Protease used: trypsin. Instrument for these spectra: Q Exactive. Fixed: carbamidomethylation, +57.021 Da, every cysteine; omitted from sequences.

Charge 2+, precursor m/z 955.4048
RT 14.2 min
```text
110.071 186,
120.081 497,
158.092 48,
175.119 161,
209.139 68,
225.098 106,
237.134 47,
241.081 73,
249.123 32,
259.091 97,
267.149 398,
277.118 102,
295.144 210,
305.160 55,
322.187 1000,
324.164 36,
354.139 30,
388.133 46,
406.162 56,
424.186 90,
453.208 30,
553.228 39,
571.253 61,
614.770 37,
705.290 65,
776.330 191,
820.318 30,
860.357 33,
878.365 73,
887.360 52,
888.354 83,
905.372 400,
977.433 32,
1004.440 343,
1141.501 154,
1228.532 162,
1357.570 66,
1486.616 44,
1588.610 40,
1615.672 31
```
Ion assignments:
110.071  immonium H
120.081  immonium F
158.092  y1-NH3
175.119  y1
209.139  internal HV-CO
225.098  internal SH
237.134  internal HV
241.081  internal EE-H2O
249.123  internal FE-CO
259.091  internal EE
267.149  a2
277.118  internal FE
295.144  b2
305.160  y2-NH3
322.187  y2
324.164  internal SHV
354.139  internal ESH
388.133  internal EEE
406.162  internal FEE
424.186  b3
453.208  internal ESHV
553.228  b4
571.253  y10^2
614.770  y11^2
705.290  y6
776.330  y7
887.360  y8-H2O
888.354  b7-H2O
905.372  y8
1004.440  y9
1141.501  y10
1228.532  y11
1357.570  y12
1486.616  y13
1588.610  b14
1615.672  y14
Leading candidate: FFEEESHVEANGN(-nh3)DFR
Est. probability: 0.35
Could also be: FFEEESHVEAN(-nh3)GNDFR [0.35]
Same sequence; the site is what is uncertain.
Precursor neutral mass: 1908.795 Da